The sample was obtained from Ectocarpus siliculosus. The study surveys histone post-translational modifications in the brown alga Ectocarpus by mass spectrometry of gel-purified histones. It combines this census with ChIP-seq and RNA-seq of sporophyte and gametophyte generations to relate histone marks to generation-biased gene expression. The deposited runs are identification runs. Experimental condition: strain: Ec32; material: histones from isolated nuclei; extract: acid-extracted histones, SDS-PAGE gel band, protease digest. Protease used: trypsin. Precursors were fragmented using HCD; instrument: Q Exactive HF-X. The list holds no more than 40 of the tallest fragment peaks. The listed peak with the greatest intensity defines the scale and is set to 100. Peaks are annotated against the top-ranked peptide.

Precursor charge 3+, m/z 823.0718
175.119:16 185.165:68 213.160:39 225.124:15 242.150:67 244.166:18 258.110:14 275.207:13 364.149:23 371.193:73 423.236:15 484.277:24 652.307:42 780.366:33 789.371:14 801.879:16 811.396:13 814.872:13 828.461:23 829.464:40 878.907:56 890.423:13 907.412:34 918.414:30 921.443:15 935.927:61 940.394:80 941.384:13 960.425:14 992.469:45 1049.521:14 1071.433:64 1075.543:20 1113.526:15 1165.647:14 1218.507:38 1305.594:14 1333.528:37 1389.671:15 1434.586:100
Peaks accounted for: {"275.21": "y2 +KK", "1075.54": "y9", "1305.59": "y11 +DD", "878.91": "y16^2+", "907.41": "y17^2+ +G", "935.93": "y18^2+ +G", "992.47": "y19^2+ +L", "1113.53": "y21^2+ +EI", "242.15": "b2 +LQ", "371.19": "b3 +E", "484.28": "b4 +I", "225.12": "b2-17"}
Top hit: LQEILGGPGPAEDDGWDDVVEKK
Match confidence: strong, 90%
Calculated mass: 2466.1914 Da
Error: +0.9 ppm
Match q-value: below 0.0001
Source protein: Uncharacterized protein (Esi_0444_0011, D7G1A8)
Location: 49-71
Measured neutral mass: 2466.194 Da